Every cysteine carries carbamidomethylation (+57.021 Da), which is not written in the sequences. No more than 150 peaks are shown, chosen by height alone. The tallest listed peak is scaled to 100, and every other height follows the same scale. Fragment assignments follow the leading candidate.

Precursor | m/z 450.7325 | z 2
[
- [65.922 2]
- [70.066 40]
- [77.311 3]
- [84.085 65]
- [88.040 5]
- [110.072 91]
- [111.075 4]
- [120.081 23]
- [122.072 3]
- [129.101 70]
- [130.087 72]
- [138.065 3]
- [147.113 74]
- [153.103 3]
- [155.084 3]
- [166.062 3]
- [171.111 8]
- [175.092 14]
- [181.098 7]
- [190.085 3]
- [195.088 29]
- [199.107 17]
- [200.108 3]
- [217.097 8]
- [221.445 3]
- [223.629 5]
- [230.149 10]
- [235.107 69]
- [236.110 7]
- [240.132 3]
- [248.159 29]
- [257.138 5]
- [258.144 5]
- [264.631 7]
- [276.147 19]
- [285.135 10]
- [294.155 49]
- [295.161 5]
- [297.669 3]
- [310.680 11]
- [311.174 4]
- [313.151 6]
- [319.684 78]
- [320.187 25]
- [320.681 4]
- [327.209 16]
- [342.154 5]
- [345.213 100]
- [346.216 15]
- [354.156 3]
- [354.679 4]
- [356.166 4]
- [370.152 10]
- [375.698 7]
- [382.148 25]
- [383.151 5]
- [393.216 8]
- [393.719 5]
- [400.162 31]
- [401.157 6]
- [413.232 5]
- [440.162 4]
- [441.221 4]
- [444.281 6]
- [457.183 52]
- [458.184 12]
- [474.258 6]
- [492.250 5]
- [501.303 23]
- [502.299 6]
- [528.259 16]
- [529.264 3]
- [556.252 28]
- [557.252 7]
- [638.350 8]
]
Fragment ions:
ion	m/z
immonium P	70.066
a1	88.040
immonium H	110.072
immonium H 13C	111.075
immonium F	120.081
y1-H2O	129.101
y1-NH3	130.087
y1	147.113
internal PT-CO	171.111
internal PT-H2O	181.098
internal HG	195.088
internal PT	199.107
internal PT 13C	200.108
y2-H2O	230.149
a2	235.107
a2 13C	236.110
y2	248.159
internal FH-CO	257.138
internal FH	285.135
internal HGV	294.155
internal HGV 13C	295.161
y6-H2O 2+	310.680
y6-NH3 2+	311.174
y6 2+	319.684
y6 2+ 13C	320.187
internal FHG	342.154
y3	345.213
y3 13C	346.216
b3-H2O	382.148
b3-H2O 13C	383.151
y7 2+	393.216
y7 2+ 13C	393.719
b3	400.162
internal FHGV	441.221
y4	444.281
b4	457.183
b4 13C	458.184
y5	501.303
a5	528.259
a5 13C	529.264
b5	556.252
b5 13C	557.252
Potential peptides:
#1 DFHGVPTK, probability 0.99
Monoisotopic mass: 899.4501 Da | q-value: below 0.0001 | From protein: Large ribosomal subunit protein uL5 (rplE, Q04MM4) | Precursor neutral mass: 899.450 Da | Order not shown by the fragments: none

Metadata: The study's record names Streptococcus pneumoniae TIGR4 and Streptococcus pneumoniae D39. Sample conditions: strain: D39; genotype: wild type; material: cell lysate; extract: size-exclusion fractions 4-5, >10 kDa, SDS-PAGE band. enzyme=trypsin. Measured on Q Exactive HF.